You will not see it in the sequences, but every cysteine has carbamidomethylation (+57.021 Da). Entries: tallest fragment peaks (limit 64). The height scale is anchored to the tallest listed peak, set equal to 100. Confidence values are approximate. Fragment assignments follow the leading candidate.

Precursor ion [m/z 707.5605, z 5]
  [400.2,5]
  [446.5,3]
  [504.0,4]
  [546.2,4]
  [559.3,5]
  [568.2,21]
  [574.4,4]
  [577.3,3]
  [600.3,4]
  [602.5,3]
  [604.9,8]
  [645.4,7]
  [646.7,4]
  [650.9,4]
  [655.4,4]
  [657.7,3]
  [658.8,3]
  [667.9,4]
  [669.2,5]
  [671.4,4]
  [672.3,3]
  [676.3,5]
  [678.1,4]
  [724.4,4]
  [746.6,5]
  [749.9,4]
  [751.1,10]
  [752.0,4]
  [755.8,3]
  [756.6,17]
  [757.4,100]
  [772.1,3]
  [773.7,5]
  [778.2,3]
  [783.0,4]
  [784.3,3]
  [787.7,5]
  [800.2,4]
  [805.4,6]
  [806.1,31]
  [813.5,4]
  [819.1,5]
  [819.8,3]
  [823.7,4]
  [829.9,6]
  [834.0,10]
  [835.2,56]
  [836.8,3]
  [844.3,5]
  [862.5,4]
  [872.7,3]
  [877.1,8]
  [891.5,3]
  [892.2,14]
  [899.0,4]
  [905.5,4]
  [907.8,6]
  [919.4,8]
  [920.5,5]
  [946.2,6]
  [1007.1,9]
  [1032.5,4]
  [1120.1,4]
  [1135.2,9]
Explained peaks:
  645.4 y6
  905.5 y8
  568.2 y10(2+)
  806.1 y20(3+)
  835.2 y21(3+)
  600.3 b5
  862.5 b7
  919.4 b8
  1032.5 b9
  877.1 b22(3+)
  751.1 y19-H2O(3+) or y19-NH3(3+)
  920.5 b8+i
Match: DSLQRVYGISFPDNKQMQEYKTFLAEAAKR (99%)
Molecular formula: C157H245N43O48S
Calculated monoisotopic mass: 3532.7773 Da
Mass error: -3.2 ppm
Cleavages seen: 8 of 29
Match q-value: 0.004
Protein match: Threonine--tRNA ligase, cytoplasmic (ths1, P87144)
Residues: 260-289
Protein's organism: Schizosaccharomyces pombe

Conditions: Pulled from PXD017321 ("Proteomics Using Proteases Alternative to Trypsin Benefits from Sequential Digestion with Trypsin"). This sample is of Schizosaccharomyces pombe OY26 origin. Experimental condition: strain: oy26; material: whole cell lysate; extract: in-gel digest with AspN. Digestion of the proteins employed Asp-N. Instrument used: LTQ Orbitrap Elite. Fragmentation used: CID. MS2 resolution: low (0.5 m/z tolerance).